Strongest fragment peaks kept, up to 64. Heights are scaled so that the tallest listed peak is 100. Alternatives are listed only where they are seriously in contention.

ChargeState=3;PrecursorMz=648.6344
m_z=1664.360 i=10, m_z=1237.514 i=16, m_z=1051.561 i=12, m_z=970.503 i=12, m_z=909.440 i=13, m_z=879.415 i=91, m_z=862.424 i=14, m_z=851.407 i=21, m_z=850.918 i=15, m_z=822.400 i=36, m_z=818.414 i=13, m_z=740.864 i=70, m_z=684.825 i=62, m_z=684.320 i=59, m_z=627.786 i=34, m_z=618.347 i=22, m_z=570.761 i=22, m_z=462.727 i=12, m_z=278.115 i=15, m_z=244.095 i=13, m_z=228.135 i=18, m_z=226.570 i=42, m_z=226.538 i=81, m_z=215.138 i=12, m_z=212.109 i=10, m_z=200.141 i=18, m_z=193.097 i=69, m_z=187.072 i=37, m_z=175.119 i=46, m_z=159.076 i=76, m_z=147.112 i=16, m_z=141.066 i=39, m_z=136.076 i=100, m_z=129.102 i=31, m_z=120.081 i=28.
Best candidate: GEGGYLLNSEGERFMER [secure]
Molecular formula: C82H126N24O29S
Calculated mass: 1942.8843 Da
Mass error: -1.5 ppm
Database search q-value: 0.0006
Neutral mass: 1942.881 Da
Order not shown by the fragments: G1-E2, S9-E10, G11-E16
Ions assigned:
mz,ion
175.119,y_1
462.727,y_7++
570.761,y_9++
627.786,y_10++
684.320,y_11++
740.864,y_12++
822.400,y_13++
850.918,y_14++
879.415,y_15++
187.072,b_2
244.095,b_3
1237.514,y_10-NH3
159.076,a_2
200.141,int. LN-CO
228.135,int. LN
278.115,int. GGY
120.081,immonium F
136.076,immonium Y
684.825,y_11++ isotope

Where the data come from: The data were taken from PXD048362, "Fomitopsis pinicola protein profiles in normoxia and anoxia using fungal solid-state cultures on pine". The sample is from Fomitopsis pinicola. Enzyme: trypsin. Analysis was carried out on Orbitrap Exploris 480.